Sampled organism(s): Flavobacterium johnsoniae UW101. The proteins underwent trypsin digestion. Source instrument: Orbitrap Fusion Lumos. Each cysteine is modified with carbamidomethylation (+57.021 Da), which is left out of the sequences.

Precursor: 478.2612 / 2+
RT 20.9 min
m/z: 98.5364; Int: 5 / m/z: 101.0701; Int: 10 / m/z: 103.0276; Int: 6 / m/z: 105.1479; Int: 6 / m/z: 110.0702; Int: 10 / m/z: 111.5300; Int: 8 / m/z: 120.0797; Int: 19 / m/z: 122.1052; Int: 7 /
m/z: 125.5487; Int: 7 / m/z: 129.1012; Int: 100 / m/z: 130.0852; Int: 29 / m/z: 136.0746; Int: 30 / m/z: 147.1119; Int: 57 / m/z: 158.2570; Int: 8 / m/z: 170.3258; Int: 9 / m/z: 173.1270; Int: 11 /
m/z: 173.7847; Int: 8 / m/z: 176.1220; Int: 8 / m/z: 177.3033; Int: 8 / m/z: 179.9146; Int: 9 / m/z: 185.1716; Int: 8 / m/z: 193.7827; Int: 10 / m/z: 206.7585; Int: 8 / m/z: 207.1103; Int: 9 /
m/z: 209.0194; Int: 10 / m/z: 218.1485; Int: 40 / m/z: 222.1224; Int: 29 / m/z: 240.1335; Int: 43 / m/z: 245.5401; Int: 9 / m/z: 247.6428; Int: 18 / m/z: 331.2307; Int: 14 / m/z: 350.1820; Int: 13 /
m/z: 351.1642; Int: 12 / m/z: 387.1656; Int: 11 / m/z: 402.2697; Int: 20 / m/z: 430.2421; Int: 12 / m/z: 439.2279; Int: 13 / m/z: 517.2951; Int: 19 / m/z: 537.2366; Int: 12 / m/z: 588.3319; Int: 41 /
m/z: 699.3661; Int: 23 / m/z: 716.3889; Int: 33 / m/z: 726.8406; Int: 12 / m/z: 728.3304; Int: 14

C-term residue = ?
That is lysine (K).

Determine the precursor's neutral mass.
Applying (m/z − 1.00728) × 2 yields 954.508 Da.

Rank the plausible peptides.
(-17.03)-QKQADALAK (secure)

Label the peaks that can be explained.
imm Q	101.0701
y(1)-H2O	129.1012
y(1)-NH3	130.0852
y(1)	147.1119
y(2)	218.1485
b(2)-H2O	222.1224
b(2)	240.1335
y(3)	331.2307
b(3)-H2O	350.1820
b(3)-NH3	351.1642
y(4)	402.2697
b(4)	439.2279
y(5)	517.2951
y(6)	588.3319
y(7)-NH3	699.3661
y(7)	716.3889

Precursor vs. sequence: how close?
The expected m/z is 478.2640, making the error -5.9 ppm.

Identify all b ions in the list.
b2 and b4.